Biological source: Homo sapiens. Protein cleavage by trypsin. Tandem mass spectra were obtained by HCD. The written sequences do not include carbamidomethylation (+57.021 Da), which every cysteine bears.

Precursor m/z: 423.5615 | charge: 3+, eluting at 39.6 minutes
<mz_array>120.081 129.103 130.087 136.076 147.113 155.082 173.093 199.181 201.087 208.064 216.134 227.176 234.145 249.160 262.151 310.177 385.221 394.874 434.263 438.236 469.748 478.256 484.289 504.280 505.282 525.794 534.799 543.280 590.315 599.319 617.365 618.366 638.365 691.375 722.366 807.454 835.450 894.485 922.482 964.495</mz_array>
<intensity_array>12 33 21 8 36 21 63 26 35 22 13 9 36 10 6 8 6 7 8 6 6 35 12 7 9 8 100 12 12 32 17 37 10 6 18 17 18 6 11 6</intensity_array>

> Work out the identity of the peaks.
120.08: imm F; 129.10: y(1)-H2O; 130.09: y(1)-NH3; 147.11: y(1); 173.09: a(2); 201.09: b(2); 216.13: y(2)-H2O; 234.15: y(2); 434.26: y(4); 469.75: y(8)-NH3++; 478.26: y(8)++; 525.79: y(9)-H2O++; 534.80: y(9)++; 590.32: y(10)-H2O++; 599.32: y(10)++

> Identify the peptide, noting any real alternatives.
1) AEIMRSFSLSK: 0.99